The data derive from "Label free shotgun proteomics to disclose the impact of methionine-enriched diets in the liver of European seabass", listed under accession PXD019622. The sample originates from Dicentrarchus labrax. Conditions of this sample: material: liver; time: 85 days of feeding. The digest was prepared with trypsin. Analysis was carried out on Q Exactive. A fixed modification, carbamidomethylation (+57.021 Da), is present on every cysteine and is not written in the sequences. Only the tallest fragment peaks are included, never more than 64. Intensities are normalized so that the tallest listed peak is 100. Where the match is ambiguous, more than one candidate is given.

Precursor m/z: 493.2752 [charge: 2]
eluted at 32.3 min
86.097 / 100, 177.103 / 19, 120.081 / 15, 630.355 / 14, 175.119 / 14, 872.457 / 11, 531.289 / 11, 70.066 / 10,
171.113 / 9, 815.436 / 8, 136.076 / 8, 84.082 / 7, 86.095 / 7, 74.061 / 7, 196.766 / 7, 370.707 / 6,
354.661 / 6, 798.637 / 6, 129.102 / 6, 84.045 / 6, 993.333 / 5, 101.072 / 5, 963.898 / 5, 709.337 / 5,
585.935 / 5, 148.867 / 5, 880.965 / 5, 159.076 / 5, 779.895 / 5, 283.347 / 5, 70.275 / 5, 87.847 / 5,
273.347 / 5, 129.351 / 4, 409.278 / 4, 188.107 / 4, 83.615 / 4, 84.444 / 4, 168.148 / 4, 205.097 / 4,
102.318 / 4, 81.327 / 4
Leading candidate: IGGQVNLER (confidence 0.99)
Mods: none
Chemical formula: C41H72N14O14
Calculated mass: 984.5352 Da
Error: +0.6 ppm
Matched intensity: 49%
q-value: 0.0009
Source protein: RNA helicase (dhx58, A0A8C4NUI7)
Residues: 590-598
Species: Dicentrarchus labrax
Measured neutral mass: 984.536 Da
Residues whose order the peaks leave open: G3-Q4, N6-E8
Assigned peaks: 86.097: L/I immonium, 630.355: y5, 175.119: y1, 872.457: y8, 531.289: y4, 171.113: b2, 815.436: y7, 370.707: y6-H2O^2, 84.045: E-H2O immonium, 101.072: Q immonium